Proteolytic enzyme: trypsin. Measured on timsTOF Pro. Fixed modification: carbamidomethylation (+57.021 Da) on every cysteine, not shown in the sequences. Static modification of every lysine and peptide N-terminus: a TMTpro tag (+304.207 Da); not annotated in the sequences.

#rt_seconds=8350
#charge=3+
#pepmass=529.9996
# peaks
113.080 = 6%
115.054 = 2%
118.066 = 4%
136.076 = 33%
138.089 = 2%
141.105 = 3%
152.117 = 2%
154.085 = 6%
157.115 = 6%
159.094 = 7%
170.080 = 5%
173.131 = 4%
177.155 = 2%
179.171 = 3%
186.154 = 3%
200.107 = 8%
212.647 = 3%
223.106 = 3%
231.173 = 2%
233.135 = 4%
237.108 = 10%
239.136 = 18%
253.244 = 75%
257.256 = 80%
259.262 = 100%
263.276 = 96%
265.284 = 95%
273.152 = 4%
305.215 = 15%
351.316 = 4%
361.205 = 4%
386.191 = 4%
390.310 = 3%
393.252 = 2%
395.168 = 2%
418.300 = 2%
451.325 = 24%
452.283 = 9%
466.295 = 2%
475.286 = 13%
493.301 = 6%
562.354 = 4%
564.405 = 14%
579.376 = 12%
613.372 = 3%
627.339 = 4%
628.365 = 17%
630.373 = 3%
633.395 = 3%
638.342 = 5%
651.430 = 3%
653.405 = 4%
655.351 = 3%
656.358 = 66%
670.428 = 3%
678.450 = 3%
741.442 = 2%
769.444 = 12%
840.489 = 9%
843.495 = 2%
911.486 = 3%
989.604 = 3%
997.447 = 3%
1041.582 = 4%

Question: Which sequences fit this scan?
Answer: TSYIAALLK
Reliability: good
Alternative assignments: nothing close

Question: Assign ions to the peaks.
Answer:
656.36	b3
136.08	imm. Y
451.33	y1
628.37	a3
305.22	whole tag
564.41	y2
475.29	b2-H2O
769.44	b4
840.49	b5
493.30	b2
638.34	b3-H2O

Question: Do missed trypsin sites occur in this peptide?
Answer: No missed cleavages.

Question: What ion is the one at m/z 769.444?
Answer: It is b4 at m/z 769.444: the first 4 residues (TSYI), charge 1+.

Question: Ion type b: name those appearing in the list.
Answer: b2, b3, b4 and b5.